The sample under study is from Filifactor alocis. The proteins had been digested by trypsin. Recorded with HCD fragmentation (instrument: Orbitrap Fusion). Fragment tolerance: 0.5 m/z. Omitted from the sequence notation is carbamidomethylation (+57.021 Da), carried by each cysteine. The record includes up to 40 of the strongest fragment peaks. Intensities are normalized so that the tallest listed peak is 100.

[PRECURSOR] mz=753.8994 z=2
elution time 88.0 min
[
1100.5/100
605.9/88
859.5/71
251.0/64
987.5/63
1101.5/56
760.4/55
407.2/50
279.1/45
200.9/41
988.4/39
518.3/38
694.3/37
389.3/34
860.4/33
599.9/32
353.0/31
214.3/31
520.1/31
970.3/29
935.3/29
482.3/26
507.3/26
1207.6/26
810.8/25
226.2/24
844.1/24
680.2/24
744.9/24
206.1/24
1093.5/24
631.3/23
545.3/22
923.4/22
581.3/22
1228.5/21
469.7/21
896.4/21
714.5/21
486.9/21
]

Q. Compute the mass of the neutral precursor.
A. 1505.784 Da = 2 × (m/z − 1.00728).

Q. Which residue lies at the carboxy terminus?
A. That is lysine (K).

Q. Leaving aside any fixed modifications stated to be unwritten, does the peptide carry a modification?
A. No, nothing to report.

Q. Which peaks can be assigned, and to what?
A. [(389.3, "y3"), (518.3, "y4"), (760.4, "y6"), (859.5, "y7"), (987.5, "y8"), (1100.5, "y9"), (1228.5, "y10"), (279.1, "b2"), (407.2, "b3"), (520.1, "b4"), (970.3, "y8-NH3"), (251.0, "a2"), (631.3, "y5 or b5-NH3"), (744.9, "precursor-H2O²⁺"), (860.4, "y7 isotope"), (988.4, "y8 isotope"), (1101.5, "y9 isotope")]

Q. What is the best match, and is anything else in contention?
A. MFQLQVEIEELK
Estimated probability: 99%

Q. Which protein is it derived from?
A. Cell division protein ZapA (HMPREF0389_00121, D6GRB6), residues 146 to 157.